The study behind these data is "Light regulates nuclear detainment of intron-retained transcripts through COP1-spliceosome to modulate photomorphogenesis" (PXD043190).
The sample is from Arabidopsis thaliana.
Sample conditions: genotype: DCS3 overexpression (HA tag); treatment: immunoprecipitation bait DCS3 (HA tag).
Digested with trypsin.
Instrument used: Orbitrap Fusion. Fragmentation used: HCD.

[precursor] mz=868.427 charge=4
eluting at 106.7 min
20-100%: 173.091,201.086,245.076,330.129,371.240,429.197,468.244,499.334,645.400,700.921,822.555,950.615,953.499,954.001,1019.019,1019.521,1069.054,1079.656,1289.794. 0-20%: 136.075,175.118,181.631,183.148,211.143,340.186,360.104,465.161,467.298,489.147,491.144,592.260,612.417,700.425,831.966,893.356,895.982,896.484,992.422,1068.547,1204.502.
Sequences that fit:
- AEEVYGEDVETLVMDEDEQPLEQPIIKPVR (prob. 0.99)
Chemical formula: C151H240N36O55S; Theoretical neutral mass: 3469.6810 Da; Explained intensity: 94%; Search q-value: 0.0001; Order taken from the database: A1-E2, G6-D8, E10-L12, E16-Q19, P20-L21, P24-I25, P28-V29
Identified fragments: [(175.118, "y1"), (371.240, "y3"), (499.334, "y4"), (612.417, "y5"), (822.555, "y7"), (950.615, "y8"), (1079.656, "y9"), (1289.794, "y11"), (645.400, "y11 2+"), (895.982, "y15 2+"), (953.499, "y16 2+"), (1019.019, "y17 2+"), (1068.547, "y18 2+"), (201.086, "b2"), (330.129, "b3"), (429.197, "b4"), (592.260, "b5"), (893.356, "b8"), (992.422, "b9"), (467.298, "y8-NH3 2+"), (700.425, "y12-H2O 2+"), (700.921, "y12-NH3 2+"), (1204.502, "b11-H2O"), (173.091, "a2"), (183.148, "internal PL-CO"), (211.143, "internal PL"), (245.076, "internal ED"), (340.186, "internal PLE"), (360.104, "internal DED"), (465.161, "internal YGED"), (468.244, "internal EQPL"), (489.147, "internal DEDE"), (491.144, "internal MDED"), (136.075, "Imm-Y"), (896.484, "y15 2+ M+1"), (954.001, "y16 2+ M+1"), (1019.521, "y17 2+ M+1")]